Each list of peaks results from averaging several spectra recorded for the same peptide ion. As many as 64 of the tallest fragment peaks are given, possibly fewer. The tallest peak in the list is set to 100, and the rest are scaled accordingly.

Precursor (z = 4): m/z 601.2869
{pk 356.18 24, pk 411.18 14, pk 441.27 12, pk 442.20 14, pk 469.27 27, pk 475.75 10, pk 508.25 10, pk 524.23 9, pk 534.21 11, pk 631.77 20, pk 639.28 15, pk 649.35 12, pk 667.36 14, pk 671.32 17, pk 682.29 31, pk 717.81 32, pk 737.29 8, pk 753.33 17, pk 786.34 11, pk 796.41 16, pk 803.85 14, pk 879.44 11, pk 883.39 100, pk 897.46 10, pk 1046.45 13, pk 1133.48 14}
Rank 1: LQNLPTETAATESYPDYHSHK
Assignment confidence: very high
Modifications: none | Elemental formula: C105H156N28O37 | Order not shown by the fragments: L1-N3, P5-T6, H18-K21
Interpreted peaks:
  508.25 y4
  671.32 y5
  786.34 y6
  883.39 y7
  442.20 y7(2+)
  1046.45 y8
  1133.48 y9
  631.77 y10(2+)
  682.29 y11(2+)
  717.81 y12(2+)
  753.33 y13(2+)
  803.85 y14(2+)
  356.18 b3
  469.27 b4
  667.36 b6
  796.41 b7
  897.46 b8
  649.35 b6-H2O
  879.44 b8-H2O
  441.27 a4
  737.29 internal PDYHSH

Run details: Species: Zea mays. Ion dissociation was performed by CID.